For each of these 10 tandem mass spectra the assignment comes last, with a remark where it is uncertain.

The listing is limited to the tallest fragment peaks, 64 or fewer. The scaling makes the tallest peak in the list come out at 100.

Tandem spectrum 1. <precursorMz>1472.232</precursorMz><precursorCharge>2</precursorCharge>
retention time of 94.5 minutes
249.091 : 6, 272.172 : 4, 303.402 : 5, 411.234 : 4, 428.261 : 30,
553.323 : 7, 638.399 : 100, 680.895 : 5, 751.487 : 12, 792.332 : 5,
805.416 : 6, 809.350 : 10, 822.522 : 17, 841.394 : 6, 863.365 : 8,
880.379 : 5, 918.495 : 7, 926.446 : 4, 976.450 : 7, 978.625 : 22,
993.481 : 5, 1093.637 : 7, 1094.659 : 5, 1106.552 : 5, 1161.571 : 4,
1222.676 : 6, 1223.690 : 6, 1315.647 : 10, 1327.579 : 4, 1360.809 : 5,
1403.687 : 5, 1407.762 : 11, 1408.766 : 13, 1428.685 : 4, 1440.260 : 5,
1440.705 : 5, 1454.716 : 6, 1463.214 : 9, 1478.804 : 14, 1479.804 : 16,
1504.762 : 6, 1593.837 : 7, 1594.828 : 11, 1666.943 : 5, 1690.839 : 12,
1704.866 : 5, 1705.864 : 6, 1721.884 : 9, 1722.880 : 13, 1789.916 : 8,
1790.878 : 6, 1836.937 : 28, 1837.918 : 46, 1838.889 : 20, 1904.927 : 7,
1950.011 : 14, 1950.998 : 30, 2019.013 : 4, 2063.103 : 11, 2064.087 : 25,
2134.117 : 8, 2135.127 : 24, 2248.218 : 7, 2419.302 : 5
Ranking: {"EALPESGELLDVWTELQDIHDAHGLR": 0.90}
Formula: C129H199N35O44; Measured neutral mass: 2942.449 Da
Matched peaks: 553.323 y5, 805.416 y7, 918.495 y8, 1161.571 y10, 1403.687 y12, 1504.762 y13, 1690.839 y14, 1789.916 y15, 1904.927 y16, 1315.647 y23^2+, 926.446 b9, 1463.214 precursor-H2O^2+
Likely also present: M[Oxidation]TEFGNLALIDQDAGQEDGVAIPLPGVR (2+, m/z 1471.73): 249.091 b2, 428.261 y4, 638.399 y6, 751.487 y7, 809.350 b7, 822.522 y8, 993.481 b9, 1093.637 y11, 1222.676 y12, 1407.762 y14, 1478.804 y15, 1593.837 y16, 1721.884 y17, 1950.011 y19, 2134.117 y21

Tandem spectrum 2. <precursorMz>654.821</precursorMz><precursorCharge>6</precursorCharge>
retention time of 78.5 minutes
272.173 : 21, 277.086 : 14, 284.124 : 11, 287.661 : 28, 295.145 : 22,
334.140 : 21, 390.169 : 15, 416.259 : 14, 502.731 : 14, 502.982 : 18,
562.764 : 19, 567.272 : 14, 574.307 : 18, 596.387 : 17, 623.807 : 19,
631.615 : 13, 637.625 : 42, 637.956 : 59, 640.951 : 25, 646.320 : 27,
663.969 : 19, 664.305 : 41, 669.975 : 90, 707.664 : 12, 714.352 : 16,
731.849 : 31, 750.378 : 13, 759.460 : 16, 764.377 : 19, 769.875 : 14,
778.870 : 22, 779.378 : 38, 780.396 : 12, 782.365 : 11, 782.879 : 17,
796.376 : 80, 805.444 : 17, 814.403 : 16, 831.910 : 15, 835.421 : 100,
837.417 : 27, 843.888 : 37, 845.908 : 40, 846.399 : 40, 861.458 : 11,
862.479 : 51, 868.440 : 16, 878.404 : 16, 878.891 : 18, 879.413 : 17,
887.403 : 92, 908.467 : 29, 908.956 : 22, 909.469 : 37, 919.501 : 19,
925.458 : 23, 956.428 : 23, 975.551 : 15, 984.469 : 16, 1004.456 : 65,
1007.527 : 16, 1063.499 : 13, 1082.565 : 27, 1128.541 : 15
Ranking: {"M[Oxidation]EIVDHALHALTDEVIIPHSGWEREPNEDC[Propionamide]KPR": 0.90}
Formula: C169H263N49O55S2; Measured neutral mass: 3922.882 Da
Matched peaks: 272.173 y2, 574.307 y4, 287.661 y4^2+, 843.888 y13^2+, 887.403 y14^2+, 637.625 y15^3+, 1004.456 y16^2+, 669.975 y16^3+, 707.664 y17^3+, 277.086 b2, 390.169 b3, 925.458 b8, 567.272 b10^2+, 623.807 b11^2+, 731.849 b13^2+, 796.376 b14^2+, 845.908 b15^2+, 1007.527 b18^2+, 878.404 y14-H2O^2+, 878.891 y14-NH3^2+, 637.956 y15^3+ isotope

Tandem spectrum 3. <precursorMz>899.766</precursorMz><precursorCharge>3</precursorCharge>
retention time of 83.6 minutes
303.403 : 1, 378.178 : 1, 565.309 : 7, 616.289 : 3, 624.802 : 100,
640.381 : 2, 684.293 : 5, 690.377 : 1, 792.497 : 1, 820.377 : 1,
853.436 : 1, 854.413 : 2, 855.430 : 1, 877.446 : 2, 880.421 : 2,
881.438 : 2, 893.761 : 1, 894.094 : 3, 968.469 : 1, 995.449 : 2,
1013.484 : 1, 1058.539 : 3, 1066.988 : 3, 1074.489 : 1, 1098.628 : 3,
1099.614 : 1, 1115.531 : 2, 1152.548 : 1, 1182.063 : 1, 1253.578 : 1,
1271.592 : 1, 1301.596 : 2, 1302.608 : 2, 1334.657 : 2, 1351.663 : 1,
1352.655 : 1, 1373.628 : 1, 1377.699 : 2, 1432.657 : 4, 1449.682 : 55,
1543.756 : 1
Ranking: {"RGGPPFAFVEFEDPRDAEDAVYGR": 0.90}
Formula: C121H173N33O38; Measured neutral mass: 2696.276 Da
Matched peaks: 565.309 y5, 880.421 y8, 995.449 y9, 624.802 y11^2+, 820.377 y14^2+, 1058.539 b10, 1334.657 b12, 1449.682 b13, 1066.988 b19^2+, 378.178 y3-NH3, 616.289 y11-NH3^2+, 1432.657 b13-NH3, 1253.578 b23-NH3^2+, 893.761 precursor-H2O^3+, 894.094 precursor-NH3^3+, 684.293 int. PRDAED

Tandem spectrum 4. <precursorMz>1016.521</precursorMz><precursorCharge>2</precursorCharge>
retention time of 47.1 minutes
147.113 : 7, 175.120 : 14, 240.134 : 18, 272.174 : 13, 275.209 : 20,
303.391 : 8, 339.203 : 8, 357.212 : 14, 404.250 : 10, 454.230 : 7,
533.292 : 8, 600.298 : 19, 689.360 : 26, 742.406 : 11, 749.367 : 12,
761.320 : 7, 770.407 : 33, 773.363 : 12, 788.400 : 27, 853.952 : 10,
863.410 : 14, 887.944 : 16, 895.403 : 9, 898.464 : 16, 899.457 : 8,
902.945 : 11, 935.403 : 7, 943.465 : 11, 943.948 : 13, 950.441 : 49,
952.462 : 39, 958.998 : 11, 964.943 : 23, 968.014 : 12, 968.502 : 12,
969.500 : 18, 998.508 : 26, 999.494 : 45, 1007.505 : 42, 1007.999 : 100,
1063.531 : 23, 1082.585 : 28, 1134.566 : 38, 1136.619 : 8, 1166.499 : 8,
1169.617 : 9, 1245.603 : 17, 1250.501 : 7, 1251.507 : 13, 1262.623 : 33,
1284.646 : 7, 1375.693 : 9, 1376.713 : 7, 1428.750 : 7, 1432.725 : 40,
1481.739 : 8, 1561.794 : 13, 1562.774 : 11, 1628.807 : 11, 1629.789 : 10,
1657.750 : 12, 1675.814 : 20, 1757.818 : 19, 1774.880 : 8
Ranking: {"KEVNEGIQALSNSEEEKK": 0.99}
Formula: C84H142N24O34; Measured neutral mass: 2031.027 Da
Matched peaks: 147.113 y1, 275.209 y2, 404.250 y3, 533.292 y4, 749.367 y6, 863.410 y7, 950.441 y8, 1063.531 y9, 1134.566 y10, 1262.623 y11, 1375.693 y12, 1432.725 y13, 1675.814 y15, 1774.880 y16, 887.944 y16^2+, 952.462 y17^2+, 357.212 b3, 600.298 b5, 770.407 b7, 898.464 b8, 969.500 b9, 1082.585 b10, 1169.617 b11, 1757.818 b16, 943.465 b17^2+, 1245.603 y11-NH3, 943.948 y17-NH3^2+, 240.134 b2-H2O, 339.203 b3-H2O, 454.230 b4-NH3, 742.406 a7, 1007.505 precursor-H2O^2+, 1007.999 precursor-NH3^2+

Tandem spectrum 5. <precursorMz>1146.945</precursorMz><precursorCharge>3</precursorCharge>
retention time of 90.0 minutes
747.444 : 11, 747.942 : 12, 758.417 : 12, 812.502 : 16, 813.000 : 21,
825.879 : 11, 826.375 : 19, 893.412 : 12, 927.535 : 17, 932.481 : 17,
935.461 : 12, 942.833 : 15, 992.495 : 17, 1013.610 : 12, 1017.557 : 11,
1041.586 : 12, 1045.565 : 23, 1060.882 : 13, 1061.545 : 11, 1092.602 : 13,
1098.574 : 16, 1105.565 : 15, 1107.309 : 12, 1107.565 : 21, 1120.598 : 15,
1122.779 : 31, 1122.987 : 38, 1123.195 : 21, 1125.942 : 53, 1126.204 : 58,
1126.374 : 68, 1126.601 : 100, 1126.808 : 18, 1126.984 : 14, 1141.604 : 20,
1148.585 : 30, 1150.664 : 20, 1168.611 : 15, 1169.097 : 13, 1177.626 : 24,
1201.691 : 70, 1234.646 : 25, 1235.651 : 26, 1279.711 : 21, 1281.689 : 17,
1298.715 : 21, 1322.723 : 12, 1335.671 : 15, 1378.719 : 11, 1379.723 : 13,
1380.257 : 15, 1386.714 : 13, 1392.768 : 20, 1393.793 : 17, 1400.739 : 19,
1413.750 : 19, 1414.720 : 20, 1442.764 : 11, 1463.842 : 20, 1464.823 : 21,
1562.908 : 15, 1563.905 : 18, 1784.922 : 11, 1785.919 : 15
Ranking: {"M[Oxidation]LEGPHYYTILDSGGIIVAIEHSSRPINVIK": 0.60}
Measured neutral mass: 3437.813 Da
Matched peaks: 1013.610 y9, 1150.664 y10, 1279.711 y11, 1392.768 y12, 1463.842 y13, 1562.908 y14, 825.879 b15^2+, 826.375 b15^2+ isotope, 1563.905 y14 isotope

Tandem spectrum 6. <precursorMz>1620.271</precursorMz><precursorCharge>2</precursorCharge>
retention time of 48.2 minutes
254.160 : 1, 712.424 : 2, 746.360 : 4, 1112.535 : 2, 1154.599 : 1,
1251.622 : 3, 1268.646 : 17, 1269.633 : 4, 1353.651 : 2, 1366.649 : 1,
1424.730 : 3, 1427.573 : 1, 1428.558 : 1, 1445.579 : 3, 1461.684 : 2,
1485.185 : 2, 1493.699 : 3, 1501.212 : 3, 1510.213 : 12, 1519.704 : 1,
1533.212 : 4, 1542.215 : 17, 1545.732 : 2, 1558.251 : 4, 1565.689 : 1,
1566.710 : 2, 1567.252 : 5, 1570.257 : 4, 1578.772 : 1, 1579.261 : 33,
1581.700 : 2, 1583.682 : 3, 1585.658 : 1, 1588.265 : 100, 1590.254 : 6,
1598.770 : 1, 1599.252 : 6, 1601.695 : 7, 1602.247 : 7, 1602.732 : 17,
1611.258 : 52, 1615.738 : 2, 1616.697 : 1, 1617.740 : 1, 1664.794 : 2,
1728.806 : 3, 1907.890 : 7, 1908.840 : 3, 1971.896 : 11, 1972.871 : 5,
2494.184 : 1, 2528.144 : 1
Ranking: {"RPQYSNPPVQGEVM[Oxidation]EGADNQGAGEQGRPVR": 0.90}
Formula: C133H211N45O48S; Measured neutral mass: 3238.527 Da
Matched peaks: 712.424 y6, 1154.599 y11, 1268.646 y12, 2494.184 y24, 1493.699 y28^2+, 1542.215 y29^2+, 254.160 b2, 746.360 b6, 1353.651 b12, 1728.806 b15, 1971.896 b18, 2528.144 b24, 1533.212 b29^2+, 1251.622 y12-NH3, 1366.649 y13-NH3, 1485.185 y28-NH3^2+, 1510.213 y29-CH4SO^2+, 1907.890 b18-CH4SO, 1588.265 precursor-CH4SO^2+, 1611.258 precursor-H2O^2+

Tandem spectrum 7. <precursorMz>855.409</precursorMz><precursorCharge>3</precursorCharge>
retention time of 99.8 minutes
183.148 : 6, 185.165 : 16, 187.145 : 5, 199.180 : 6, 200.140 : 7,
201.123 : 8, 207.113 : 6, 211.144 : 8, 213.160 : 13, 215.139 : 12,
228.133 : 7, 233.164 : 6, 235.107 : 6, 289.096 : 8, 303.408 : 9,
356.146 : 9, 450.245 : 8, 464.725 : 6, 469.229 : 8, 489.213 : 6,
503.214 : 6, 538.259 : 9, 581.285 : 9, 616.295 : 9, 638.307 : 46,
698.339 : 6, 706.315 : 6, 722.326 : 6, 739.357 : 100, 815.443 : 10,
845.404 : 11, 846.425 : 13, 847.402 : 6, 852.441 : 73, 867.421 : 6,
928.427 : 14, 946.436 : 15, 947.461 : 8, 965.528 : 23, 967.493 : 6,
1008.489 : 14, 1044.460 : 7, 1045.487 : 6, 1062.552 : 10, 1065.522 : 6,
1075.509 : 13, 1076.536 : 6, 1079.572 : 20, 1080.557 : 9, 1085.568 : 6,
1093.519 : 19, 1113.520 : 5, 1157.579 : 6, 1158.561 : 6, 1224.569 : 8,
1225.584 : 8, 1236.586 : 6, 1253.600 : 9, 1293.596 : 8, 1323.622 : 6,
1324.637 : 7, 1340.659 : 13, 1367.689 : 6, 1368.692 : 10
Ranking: {"FPEELTQTFMSC[Propionamide]NLITGMFQR": 0.99}
Formula: C113H174N28O34S3; Measured neutral mass: 2563.205 Da
Matched peaks: 450.245 y3, 581.285 y4, 638.307 y5, 739.357 y6, 852.441 y7, 965.528 y8, 1079.572 y9, 1253.600 y10, 1340.659 y11, 503.214 b4, 616.295 b5, 845.404 b7, 1093.519 b9, 1224.569 b10, 722.326 y6-NH3, 1062.552 y9-NH3, 1236.586 y10-NH3, 1323.622 y11-NH3, 928.427 b8-H2O, 1075.509 b9-H2O, 1293.596 b11-H2O, 1065.522 a9, 187.145 int. LT-CO, 200.140 int. NL-CO, 215.139 int. LT, 228.133 int. NL, 289.096 int. C[Propionamide]N, 356.146 int. PEE, 469.229 int. PEEL, 489.213 int. SC[Propionamide]NL, 698.339 int. PEELTQ

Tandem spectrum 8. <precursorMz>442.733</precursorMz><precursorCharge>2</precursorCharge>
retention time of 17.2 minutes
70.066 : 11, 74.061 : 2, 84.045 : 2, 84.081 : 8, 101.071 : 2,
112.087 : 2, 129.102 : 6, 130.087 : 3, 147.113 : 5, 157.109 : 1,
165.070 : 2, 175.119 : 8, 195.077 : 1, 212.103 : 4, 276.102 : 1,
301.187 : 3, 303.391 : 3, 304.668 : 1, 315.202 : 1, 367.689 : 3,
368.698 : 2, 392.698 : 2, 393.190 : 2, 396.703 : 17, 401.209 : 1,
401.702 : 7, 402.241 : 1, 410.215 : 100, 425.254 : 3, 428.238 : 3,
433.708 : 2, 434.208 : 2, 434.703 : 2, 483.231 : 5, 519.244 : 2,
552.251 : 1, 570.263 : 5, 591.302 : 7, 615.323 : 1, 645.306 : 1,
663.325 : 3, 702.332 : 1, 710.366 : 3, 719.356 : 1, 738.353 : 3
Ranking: {"RNPDSPAK": 0.90}
Formula: C36H61N13O13; Measured neutral mass: 883.451 Da
Matched peaks: 147.113 y1, 315.202 y3, 483.231 b4, 570.263 b5, 738.353 b7, 129.102 y1-H2O, 130.087 y1-NH3, 552.251 b5-H2O, 70.066 Imm-P, 84.081 Imm-K-NH3, 112.087 Imm-R-NH3

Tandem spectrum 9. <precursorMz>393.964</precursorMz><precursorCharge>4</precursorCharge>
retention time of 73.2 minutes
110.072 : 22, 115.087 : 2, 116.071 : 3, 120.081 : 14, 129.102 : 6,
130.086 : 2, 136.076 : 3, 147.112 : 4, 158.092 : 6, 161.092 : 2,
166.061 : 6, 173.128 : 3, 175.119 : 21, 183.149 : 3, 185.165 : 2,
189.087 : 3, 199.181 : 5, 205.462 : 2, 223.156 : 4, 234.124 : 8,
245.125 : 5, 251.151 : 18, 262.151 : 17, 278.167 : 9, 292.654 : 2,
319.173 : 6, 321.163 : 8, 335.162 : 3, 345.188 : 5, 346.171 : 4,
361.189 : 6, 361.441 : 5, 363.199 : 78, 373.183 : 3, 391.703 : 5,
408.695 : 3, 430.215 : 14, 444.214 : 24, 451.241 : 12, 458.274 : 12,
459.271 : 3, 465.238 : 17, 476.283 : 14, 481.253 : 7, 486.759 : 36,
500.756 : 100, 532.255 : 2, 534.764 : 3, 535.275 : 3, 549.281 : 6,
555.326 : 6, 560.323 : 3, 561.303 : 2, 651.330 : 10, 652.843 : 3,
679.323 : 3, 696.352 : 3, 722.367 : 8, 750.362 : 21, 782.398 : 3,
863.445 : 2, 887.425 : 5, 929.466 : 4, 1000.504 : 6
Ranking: {"SLC[Propionamide]FRPGPAPLSTR": 0.45, "SLC[Propionamide]FRPGPALPSTR": 0.30}
The peaks leave doubt about the order of one residue pair.
Measured neutral mass: 1571.827 Da
Matched peaks under the best match: 175.119 y1, 363.199 y3, 476.283 y4, 929.466 b8, 465.238 b8^2+, 1000.504 b9, 500.756 b9^2+, 549.281 b10^2+, 158.092 y1-NH3, 345.188 y3-H2O, 346.171 y3-NH3, 458.274 y4-H2O, 555.326 y5-H2O, 278.167 y5-H2O^2+, 173.128 a2, 161.092 int. ST-CO, 189.087 int. ST, 120.081 Imm-F

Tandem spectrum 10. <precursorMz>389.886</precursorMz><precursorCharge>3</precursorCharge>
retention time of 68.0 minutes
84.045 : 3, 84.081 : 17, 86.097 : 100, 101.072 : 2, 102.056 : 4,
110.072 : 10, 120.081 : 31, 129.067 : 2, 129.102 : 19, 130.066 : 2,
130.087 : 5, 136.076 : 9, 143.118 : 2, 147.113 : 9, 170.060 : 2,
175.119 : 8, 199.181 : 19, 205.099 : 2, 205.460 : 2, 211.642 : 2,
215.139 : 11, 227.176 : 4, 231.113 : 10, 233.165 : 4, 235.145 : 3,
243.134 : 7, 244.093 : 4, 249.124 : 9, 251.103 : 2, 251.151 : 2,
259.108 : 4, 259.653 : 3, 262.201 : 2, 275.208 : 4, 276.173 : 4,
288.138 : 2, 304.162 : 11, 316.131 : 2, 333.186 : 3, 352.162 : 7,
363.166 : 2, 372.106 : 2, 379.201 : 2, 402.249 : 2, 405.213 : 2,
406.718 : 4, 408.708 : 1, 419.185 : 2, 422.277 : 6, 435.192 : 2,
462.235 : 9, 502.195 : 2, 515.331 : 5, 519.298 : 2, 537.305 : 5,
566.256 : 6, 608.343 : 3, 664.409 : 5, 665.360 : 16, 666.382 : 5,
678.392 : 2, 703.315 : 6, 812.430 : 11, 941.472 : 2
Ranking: {"LELFTNRFK": 0.70}
Measured neutral mass: 1166.636 Da
Matched peaks: 147.113 y1, 665.360 y5, 333.186 y5^2+, 812.430 y6, 406.718 y6^2+, 243.134 b2, 130.087 y1-NH3, 215.139 a2, 86.097 Imm-L/I, 120.081 Imm-F

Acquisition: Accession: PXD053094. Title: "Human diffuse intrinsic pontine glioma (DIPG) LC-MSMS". Origin (species): Homo sapiens. Sample conditions: material: anti-Flag immunoprecipitate from whole-cell lysate; extract: Flag affinity pull-down, SDS-PAGE gel bands. The proteins had been digested by trypsin. The spectra come from Q Exactive HF, and fragmentation was by HCD.